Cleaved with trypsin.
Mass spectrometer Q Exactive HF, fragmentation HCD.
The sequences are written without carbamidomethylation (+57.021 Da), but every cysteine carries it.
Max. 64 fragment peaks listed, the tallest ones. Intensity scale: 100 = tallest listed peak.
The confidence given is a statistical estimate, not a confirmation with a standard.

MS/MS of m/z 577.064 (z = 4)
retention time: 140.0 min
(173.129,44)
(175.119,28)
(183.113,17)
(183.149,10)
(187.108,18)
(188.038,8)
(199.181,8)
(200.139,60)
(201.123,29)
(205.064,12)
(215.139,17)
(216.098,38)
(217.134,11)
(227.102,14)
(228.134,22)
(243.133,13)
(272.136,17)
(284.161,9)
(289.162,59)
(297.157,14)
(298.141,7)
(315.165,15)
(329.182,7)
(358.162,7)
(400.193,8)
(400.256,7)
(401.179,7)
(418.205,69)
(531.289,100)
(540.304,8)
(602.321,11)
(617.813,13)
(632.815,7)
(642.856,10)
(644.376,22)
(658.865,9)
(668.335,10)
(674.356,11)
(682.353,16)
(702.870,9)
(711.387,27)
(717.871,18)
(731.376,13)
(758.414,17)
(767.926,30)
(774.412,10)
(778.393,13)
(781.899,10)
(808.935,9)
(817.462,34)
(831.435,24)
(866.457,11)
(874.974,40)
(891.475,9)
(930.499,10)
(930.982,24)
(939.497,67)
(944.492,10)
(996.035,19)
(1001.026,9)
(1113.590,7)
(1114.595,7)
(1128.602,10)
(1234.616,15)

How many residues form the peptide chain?
The peptide has 20 residues.

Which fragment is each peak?
175.119 y1 | 289.162 y2 | 418.205 y3 | 531.289 y4 | 644.376 y5 | 758.414 y6 | 1128.602 y10 | 642.856 y11++ | 711.387 y12++ | 767.926 y13++ | 817.462 y14++ | 874.974 y15++ | 939.497 y16++ | 996.035 y17++ | 201.123 b2 | 315.165 b3 | 682.353 b12++ | 717.871 b13++ | 774.412 b14++ | 831.435 b15++ | 272.136 y2-NH3 | 400.193 y3-H2O | 401.179 y3-NH3 | 702.870 y12-NH3++ | 930.499 y16-H2O++ | 930.982 y16-NH3++ | 183.113 b2-H2O | 297.157 b3-H2O | 298.141 b3-NH3 | 866.457 b8-H2O | 173.129 a2 | 200.139 NI-CO internal | 215.139 IE-CO internal | 216.098 TN internal | 228.134 NI internal | 243.133 IE internal | 329.182 TNI internal | 358.162 IED internal

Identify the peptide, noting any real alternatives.
VTNIEDVIHRGEALNILENR - 0.99